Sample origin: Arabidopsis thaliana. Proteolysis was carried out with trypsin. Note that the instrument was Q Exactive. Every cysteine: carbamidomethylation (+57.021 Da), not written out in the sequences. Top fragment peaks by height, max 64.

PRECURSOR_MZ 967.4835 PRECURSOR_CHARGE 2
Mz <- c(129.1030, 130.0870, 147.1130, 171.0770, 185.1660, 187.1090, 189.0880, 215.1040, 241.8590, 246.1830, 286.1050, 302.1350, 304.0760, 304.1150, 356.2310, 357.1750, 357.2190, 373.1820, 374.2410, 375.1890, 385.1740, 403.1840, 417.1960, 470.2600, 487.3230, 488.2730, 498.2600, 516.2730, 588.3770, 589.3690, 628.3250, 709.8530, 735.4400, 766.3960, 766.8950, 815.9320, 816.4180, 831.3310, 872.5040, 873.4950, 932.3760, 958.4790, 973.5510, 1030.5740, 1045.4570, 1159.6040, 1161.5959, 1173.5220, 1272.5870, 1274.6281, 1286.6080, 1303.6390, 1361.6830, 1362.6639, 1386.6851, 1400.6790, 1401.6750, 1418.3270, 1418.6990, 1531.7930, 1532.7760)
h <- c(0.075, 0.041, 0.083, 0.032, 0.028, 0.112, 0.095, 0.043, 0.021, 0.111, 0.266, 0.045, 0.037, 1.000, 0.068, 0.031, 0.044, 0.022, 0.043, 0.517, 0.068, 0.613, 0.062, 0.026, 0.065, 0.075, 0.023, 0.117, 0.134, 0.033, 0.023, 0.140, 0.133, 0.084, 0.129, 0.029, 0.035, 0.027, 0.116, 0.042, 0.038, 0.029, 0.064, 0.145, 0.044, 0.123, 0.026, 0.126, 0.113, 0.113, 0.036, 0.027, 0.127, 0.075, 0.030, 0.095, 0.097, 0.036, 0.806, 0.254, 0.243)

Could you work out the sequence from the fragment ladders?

A precursor at m/z 967.4835 with charge 2+ means a neutral mass of 1932.952 Da.

y ions read from the C-terminal end; the starting point is water plus a proton (19.018):
y1 147.1130: +128.0952 = K
y2 246.1830: +99.0700 = V
y3 374.2410: +128.0580 = Q
y4 487.3230: +113.0820 = L/I
y5 588.3770: +101.0540 = T
y6 735.4400: +147.0630 = F
y7 872.5040: +137.0640 = H
y8 973.5510: +101.0470 = T
y9 1030.5740: +57.0230 = G
y10 1159.6040: +129.0300 = E
y11 1274.6281: +115.0241 = D
y13 1418.6990: +144.0709 = a gap consistent with G + S
y14 1531.7930: +113.0940 = L/I
From the final y ion to the full peptide (MH+): 402.17 = unidentified residues

b series, read from the N-terminus, beginning at a proton (1.007):
b2 189.0880: +188.0807 = a gap consistent with G + M, or S + T
b3 304.1150: +115.0270 = D
b4 403.1840: +99.0690 = V
b5 516.2730: +113.0890 = L/I

These singly charged ions give only part of the sequence: <gap 188.0807>DVL<gap 144.0709>DEGTHFTLQVK. Read L as L or I.

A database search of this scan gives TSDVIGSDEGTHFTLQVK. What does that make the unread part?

Gap 188.0807 -> TS (188.080)
Gap 144.0709 -> GS (144.053)
The whole peptide comes to 1932.943 Da, against 1932.952 measured.

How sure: very strong
Fragment matches: 129.10: y1-H2O, 130.09: y1-NH3, 147.11: y1, 171.08: b2-H2O, 187.11: internal-DV-CO, 189.09: b2, 215.10: internal-DV, 246.18: y2, 286.11: b3-H2O, 302.14: internal-SDV, 304.12: b3, 356.23: y3-H2O, 357.22: y3-NH3, 374.24: y3, 375.19: a4, 385.17: b4-H2O, 403.18: b4, 487.32: y4, 488.27: a5, 498.26: b5-H2O, 516.27: b5, 588.38: y5, 709.85: y13++, 735.44: y6, 766.40: y14++, 766.90: y14++ 13C, 815.93: y15++, 872.50: y7, 958.48: p-H2O++, 973.55: y8, 1030.57: y9, 1159.60: y10, 1274.63: y11, 1361.68: y12, 1400.68: y13-H2O, 1401.68: y13-NH3, 1418.70: y13, 1531.79: y14